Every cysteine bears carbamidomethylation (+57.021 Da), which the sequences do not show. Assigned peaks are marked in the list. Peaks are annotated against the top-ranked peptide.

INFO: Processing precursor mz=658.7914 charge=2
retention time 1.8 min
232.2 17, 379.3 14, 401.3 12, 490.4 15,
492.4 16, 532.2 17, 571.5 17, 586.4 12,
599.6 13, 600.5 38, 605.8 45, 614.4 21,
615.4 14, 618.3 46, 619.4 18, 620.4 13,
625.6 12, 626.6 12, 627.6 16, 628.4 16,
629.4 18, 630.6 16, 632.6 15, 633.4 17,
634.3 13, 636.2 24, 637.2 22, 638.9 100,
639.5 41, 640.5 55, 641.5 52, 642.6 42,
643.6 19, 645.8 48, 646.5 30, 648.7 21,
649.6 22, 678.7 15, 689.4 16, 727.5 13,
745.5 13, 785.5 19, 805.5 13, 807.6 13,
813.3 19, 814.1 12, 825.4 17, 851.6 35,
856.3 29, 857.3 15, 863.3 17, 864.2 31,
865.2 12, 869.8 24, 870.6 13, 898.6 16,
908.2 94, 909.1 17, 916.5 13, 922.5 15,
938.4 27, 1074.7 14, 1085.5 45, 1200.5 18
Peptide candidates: not identified

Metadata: The protein sample was treated with trypsin for digestion. The instrument used was LTQ Orbitrap Velos. MS2 resolution: low (0.5 m/z tolerance).